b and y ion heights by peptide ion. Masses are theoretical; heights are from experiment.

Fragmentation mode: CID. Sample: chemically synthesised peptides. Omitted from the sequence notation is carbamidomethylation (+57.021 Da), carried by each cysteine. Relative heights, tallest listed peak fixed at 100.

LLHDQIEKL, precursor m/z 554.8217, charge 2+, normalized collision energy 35
227.175; 2 b2
240.134; 6 b4²⁺
260.197; 11 y2
304.164; 1 b5²⁺
360.706; 1 b6²⁺
364.234; 8 b3
373.208; 1 y6²⁺
389.239; 4 y3
425.227; 1 b7²⁺
441.738; 100 y7²⁺
479.261; 7 b4
489.274; 11 b8²⁺
498.280; 24 y8²⁺
502.324; 3 y4
607.320; 5 b5
630.382; 6 y5
720.404; 12 b6
745.409; 14 y6
849.446; 39 b7
882.468; 15 y7
977.541; 3 b8
995.552; 1 y8

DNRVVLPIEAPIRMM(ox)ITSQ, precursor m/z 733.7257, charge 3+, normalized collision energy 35
230.077; 1 b2
234.108; 6 y2
243.127; 1 b4²⁺
292.661; 1 b5²⁺
335.156; 7 y3
349.203; 1 b6²⁺
386.178; 1 b3
397.730; 1 b7²⁺
441.712; 1 y7²⁺
448.240; 5 y4
454.272; 2 b8²⁺
485.247; 1 b4
498.254; 4 y8²⁺
518.793; 6 b9²⁺
546.781; 8 y9²⁺
554.311; 16 b10²⁺
582.299; 10 y10²⁺
584.315; 6 b5
595.276; 5 y5
602.838; 3 b11²⁺
646.820; 6 y11²⁺
659.380; 8 b12²⁺
697.399; 12 b6
703.363; 5 y12²⁺
726.316; 1 y6
737.430; 1 b13²⁺
751.889; 8 y13²⁺
794.452; 2 b7
802.951; 11 b14²⁺
808.431; 6 y14²⁺
876.468; 34 b15²⁺
882.417; 6 y7
907.499; 4 y16²⁺
907.536; 4 b8
933.010; 81 b16²⁺
983.534; 92 b17²⁺
985.550; 5 y17²⁺
995.501; 3 y8
1027.050; 100 b18²⁺
1036.579; 5 b9
1042.571; 1 y18²⁺
1092.554; 14 y9
1107.616; 6 b10
1163.591; 2 y10
1204.668; 1 b11
1292.634; 1 y11
1317.753; 1 b12
1405.718; 1 y12
1502.771; 1 y13

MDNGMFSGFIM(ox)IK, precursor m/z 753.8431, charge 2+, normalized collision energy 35
247.075; 3 b2
260.197; 4 y2
361.118; 3 b3
406.223; 1 y7²⁺
407.232; 23 y3
418.139; 7 b4
520.316; 22 y4
545.277; 1 y9²⁺
549.180; 17 b5
630.809; 8 y11²⁺
667.385; 10 y5
688.323; 6 y12²⁺
696.248; 16 b6
724.406; 48 y6
783.280; 7 b7
811.438; 71 y7
840.302; 3 b8
958.507; 100 y8
987.370; 8 b9
1089.547; 12 y9
1100.454; 10 b10
1146.569; 11 y10
1247.489; 6 b11
1260.612; 5 y11
1360.573; 8 b12
1375.638; 2 y12

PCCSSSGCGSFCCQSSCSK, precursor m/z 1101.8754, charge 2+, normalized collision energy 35
394.175; 8 y3
418.121; 10 b3
481.208; 16 y4
505.153; 12 b4
568.240; 29 y5
582.218; 2 y9²⁺
592.185; 6 b5
625.734; 5 y10²⁺
679.217; 19 b6
696.298; 9 y6
734.260; 2 y12²⁺
736.239; 7 b7
762.770; 4 y13²⁺
806.286; 3 y14²⁺
849.802; 1 y15²⁺
856.329; 44 y7
896.270; 18 b8
953.291; 5 b9
973.334; 11 y17²⁺
1016.359; 73 y8
1040.323; 15 b10
1053.349; 19 y18²⁺
1163.428; 51 y9
1187.391; 12 b11
1250.460; 38 y10
1307.481; 100 y11
1347.422; 7 b12
1467.512; 27 y12
1507.453; 7 b13
1524.533; 86 y13
1611.565; 65 y14
1635.511; 16 b14
1698.598; 20 y15
1722.543; 9 b15
1785.630; 26 y16
1809.575; 5 b16
1945.660; 31 y17

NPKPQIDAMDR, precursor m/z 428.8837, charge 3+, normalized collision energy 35
175.119; 8 y1
211.097; 3 y3²⁺
212.103; 3 b2
219.129; 10 b4²⁺
246.615; 11 y4²⁺
283.158; 8 b5²⁺
290.146; 22 y2
304.129; 30 y5²⁺
339.700; 40 b6²⁺
340.198; 40 b3
360.671; 25 y6²⁺
397.214; 86 b7²⁺
421.186; 54 y3
437.251; 9 b4
473.227; 16 y8²⁺
492.223; 74 y4
498.253; 4 b9²⁺
537.274; 25 y9²⁺
555.766; 3 b10²⁺
565.309; 31 b5
585.800; 62 y10²⁺
607.250; 100 y5
678.393; 18 b6
720.334; 14 y6
793.420; 3 b7
848.393; 1 y7
864.457; 2 b8
945.446; 2 y8
995.498; 1 b9

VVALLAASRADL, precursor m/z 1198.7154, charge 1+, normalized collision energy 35
383.265; 1 b4
474.267; 1 y4
496.349; 1 b5
561.299; 1 y5
567.386; 2 b6
632.336; 1 y6
638.424; 2 b7
703.373; 1 y7
725.456; 1 b8
816.457; 1 y8
881.557; 11 b9
929.541; 1 y9
952.594; 4 b10
1000.579; 1 y10
1067.621; 100 b11
1099.647; 1 y11

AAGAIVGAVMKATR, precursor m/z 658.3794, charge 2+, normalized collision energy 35
200.103; 5 b3
271.140; 15 b4
276.167; 3 y2
347.204; 8 y3
384.224; 19 b5
417.237; 8 y8²⁺
466.771; 13 y9²⁺
475.299; 11 y4
483.293; 13 b6
485.281; 4 b11²⁺
520.800; 3 b12²⁺
523.313; 19 y10²⁺
540.314; 10 b7
558.832; 7 y11²⁺
571.324; 4 b13²⁺
587.342; 33 y12²⁺
606.339; 24 y5
611.351; 11 b8
705.408; 17 y6
710.420; 9 b9
776.445; 20 y7
833.466; 100 y8
841.460; 8 b10
932.535; 71 y9
969.555; 2 b11
1040.592; 2 b12
1045.619; 16 y10
1116.656; 2 y11
1141.640; 7 b13
1173.677; 2 y12
1244.714; 1 y13

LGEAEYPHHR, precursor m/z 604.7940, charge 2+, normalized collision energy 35
171.113; 1 b2
175.119; 2 y1
300.155; 5 b3
312.178; 14 y2
355.180; 2 y5²⁺
371.193; 6 b4
419.701; 1 y6²⁺
449.209; 7 b8²⁺
449.237; 7 y3
455.220; 27 y7²⁺
500.235; 8 b5
519.741; 10 y8²⁺
546.290; 100 y4
548.252; 26 y9²⁺
663.298; 13 b6
709.353; 55 y5
760.351; 1 b7
838.395; 22 y6
897.410; 15 b8
909.433; 11 y7
1034.469; 17 b9
1038.475; 1 y8
1095.497; 2 y9

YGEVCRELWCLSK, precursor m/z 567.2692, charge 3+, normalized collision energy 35
174.118; 1 y3²⁺
221.092; 9 b2
234.145; 1 y2
254.133; 1 y4²⁺
347.173; 3 y5²⁺
347.229; 3 y3
350.135; 8 b3
383.171; 1 b6²⁺
447.692; 3 b7²⁺
449.203; 5 b4
468.236; 1 y7²⁺
504.234; 14 b8²⁺
507.260; 7 y4
546.287; 9 y8²⁺
597.274; 2 b9²⁺
609.234; 1 b5
626.302; 22 y9²⁺
675.836; 28 y10²⁺
693.339; 19 y5
733.831; 1 b11²⁺
740.358; 66 y11²⁺
765.335; 1 b6
768.869; 100 y12²⁺
777.347; 2 b12²⁺
806.423; 3 y6
894.377; 1 b7
935.466; 1 y7
1007.461; 1 b8
1091.567; 1 y8
1193.541; 1 b9
1251.597; 1 y9
1350.666; 1 y10
1353.571; 1 b10

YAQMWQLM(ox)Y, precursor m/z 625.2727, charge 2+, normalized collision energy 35
182.081; 17 y1
235.108; 3 b2
329.117; 30 y2
363.166; 19 b3
442.201; 51 y3
494.207; 44 b4
570.259; 96 y4
680.286; 100 b5
756.339; 59 y5
808.345; 48 b6
887.379; 14 y6
921.429; 29 b7
1015.438; 1 y7
1068.464; 86 b8
1086.475; 1 y8

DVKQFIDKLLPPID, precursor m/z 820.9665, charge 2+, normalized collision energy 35
247.129; 1 y2
343.198; 1 b3
344.182; 6 y3
398.252; 1 y7²⁺
441.234; 79 y4
471.256; 2 b4
512.308; 1 y9²⁺
544.311; 1 b9²⁺
554.318; 2 y5
618.325; 1 b5
649.379; 1 b11²⁺
649.871; 1 y11²⁺
667.403; 1 y6
697.906; 3 b12²⁺
713.919; 7 y12²⁺
731.409; 2 b6
754.448; 27 b13²⁺
763.453; 9 y13²⁺
795.497; 4 y7
846.436; 3 b7
910.524; 4 y8
974.531; 2 b8
1023.608; 3 y9
1087.615; 4 b9
1170.677; 4 y10
1200.699; 100 b10
1297.751; 3 b11
1298.735; 3 y11
1394.804; 1 b12
1426.830; 1 y12

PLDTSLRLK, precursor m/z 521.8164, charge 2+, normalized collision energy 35
147.113; 1 y1
211.144; 21 b2
260.197; 5 y2
308.711; 1 y5²⁺
326.171; 36 b3
359.235; 3 y6²⁺
392.222; 5 b7²⁺
416.298; 19 y3
416.748; 19 y7²⁺
427.219; 7 b4
448.764; 7 b8²⁺
473.290; 19 y8²⁺
514.251; 7 b5
529.382; 12 y4
616.414; 23 y5
627.335; 1 b6
717.462; 49 y6
783.436; 10 b7
832.489; 100 y7
896.520; 13 b8
945.573; 14 y8

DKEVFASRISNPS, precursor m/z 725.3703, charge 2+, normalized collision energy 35
203.103; 2 y2
244.129; 4 b2
317.146; 4 y3
337.185; 1 y6²⁺
373.172; 9 b3
389.193; 1 b7²⁺
404.178; 2 y4
416.220; 1 y8²⁺
467.243; 1 b8²⁺
472.240; 13 b4
517.262; 3 y5
523.785; 2 b9²⁺
539.288; 1 y10²⁺
567.301; 4 b10²⁺
619.309; 9 b5
624.323; 52 b11²⁺
667.857; 25 y12²⁺
672.849; 100 b12²⁺
673.363; 100 y6
690.346; 9 b6
760.395; 22 y7
777.378; 4 b7
831.432; 31 y8
933.479; 12 b8
978.500; 59 y9
1046.563; 19 b9
1077.569; 24 y10
1133.595; 15 b10
1206.611; 23 y11
1247.638; 52 b11
1334.706; 1 y12
1344.691; 1 b12

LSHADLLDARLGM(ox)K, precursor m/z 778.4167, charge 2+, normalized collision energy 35
294.148; 2 y2
338.182; 12 b3
351.170; 3 y3
403.713; 1 y7²⁺
409.219; 13 b4
433.224; 1 b8²⁺
460.255; 1 y8²⁺
464.254; 7 y4
468.743; 1 b9²⁺
516.797; 1 y9²⁺
524.246; 33 b5
574.311; 2 y10²⁺
603.336; 3 b11²⁺
609.829; 7 y11²⁺
620.355; 15 y5
631.846; 4 b12²⁺
637.330; 33 b6
678.359; 89 y12²⁺
691.392; 100 y6
705.364; 27 b13²⁺
721.875; 24 y13²⁺
750.414; 38 b7
806.419; 33 y7
865.441; 78 b8
919.503; 29 y8
936.479; 10 b9
1032.587; 37 y9
1092.580; 15 b10
1147.614; 30 y10
1205.664; 9 b11
1218.651; 21 y11
1262.685; 5 b12
1355.710; 1 y12
1409.721; 1 b13
1442.742; 1 y13